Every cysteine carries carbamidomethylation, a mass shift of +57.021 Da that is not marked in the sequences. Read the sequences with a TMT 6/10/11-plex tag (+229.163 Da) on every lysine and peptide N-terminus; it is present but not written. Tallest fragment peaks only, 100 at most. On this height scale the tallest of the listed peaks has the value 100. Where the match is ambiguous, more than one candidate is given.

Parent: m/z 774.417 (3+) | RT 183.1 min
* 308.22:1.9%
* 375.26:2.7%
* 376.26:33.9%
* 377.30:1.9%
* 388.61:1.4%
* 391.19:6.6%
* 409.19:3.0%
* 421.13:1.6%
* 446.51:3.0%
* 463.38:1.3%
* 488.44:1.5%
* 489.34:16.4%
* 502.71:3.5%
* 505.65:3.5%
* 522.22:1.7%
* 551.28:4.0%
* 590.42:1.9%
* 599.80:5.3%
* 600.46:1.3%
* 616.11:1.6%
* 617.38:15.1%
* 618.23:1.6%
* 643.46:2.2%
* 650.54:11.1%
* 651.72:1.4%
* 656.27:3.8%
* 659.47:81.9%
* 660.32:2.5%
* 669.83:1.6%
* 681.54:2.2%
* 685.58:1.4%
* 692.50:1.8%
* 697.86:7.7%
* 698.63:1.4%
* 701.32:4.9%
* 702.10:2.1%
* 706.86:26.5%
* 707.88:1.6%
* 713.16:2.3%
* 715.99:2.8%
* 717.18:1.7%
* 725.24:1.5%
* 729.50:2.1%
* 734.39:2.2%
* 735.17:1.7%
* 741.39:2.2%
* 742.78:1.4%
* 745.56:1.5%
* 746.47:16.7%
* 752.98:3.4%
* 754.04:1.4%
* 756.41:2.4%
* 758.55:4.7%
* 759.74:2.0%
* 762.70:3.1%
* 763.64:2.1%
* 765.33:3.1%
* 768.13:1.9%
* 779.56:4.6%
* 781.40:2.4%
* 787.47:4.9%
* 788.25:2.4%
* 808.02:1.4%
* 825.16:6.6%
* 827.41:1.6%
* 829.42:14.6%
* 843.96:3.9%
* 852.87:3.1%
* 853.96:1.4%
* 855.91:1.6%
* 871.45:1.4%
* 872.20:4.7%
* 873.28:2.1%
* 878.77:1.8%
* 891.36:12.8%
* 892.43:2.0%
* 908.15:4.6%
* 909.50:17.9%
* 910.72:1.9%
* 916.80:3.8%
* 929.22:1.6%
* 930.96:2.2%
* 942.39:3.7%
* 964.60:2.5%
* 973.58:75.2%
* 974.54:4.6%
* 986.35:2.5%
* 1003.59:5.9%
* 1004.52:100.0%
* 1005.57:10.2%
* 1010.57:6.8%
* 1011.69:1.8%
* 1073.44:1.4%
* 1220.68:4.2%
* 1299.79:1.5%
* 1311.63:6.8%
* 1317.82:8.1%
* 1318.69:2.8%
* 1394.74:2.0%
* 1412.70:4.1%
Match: TVCGEDLPPLTYEQLK
Estimated confidence: 99%
Formula: C98[13C]8H171N21[15N]2O32S
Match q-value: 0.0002
Source protein: Lanosterol 14-alpha demethylase (Cyp51a1, Q64654)
Precursor neutral mass: 2320.229 Da
Residues the ladder does not order: T1-D6
Peak labels: 376.26: y1; 489.34: y2; 617.38: y3; 746.47: y4; 909.50: y5; 1010.57: y6; 1220.68: y8; 1317.82: y9; 659.47: y9++; 715.99: y10++; 891.36: b6; 1004.52: b7; 551.28: b8++; 599.80: b9++; 1311.63: b10; 1412.70: b11; 852.87: b13++; 973.58: b15++; 650.54: y9-H2O++; 1394.74: b11-H2O; 697.86: b11-H2O++; 706.86: b11++ or y10-H2O++; 829.42: y12-NH3++ or y12-H2O++; 377.30: y1 isotope; 618.23: y3 isotope; 892.43: b6 isotope; 1005.57: b7 isotope; 1011.69: y6 isotope; 1318.69: y9 isotope

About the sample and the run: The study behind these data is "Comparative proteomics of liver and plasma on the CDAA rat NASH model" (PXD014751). Sample source (organism): Rattus norvegicus. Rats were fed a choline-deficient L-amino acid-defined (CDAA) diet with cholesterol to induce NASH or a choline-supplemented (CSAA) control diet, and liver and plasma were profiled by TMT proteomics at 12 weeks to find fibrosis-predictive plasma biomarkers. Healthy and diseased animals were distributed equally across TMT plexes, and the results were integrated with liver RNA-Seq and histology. Enzyme: trypsin. MS/MS on Orbitrap Fusion Lumos, fragmentation by CID. MS2 resolution: low (0.5 m/z tolerance).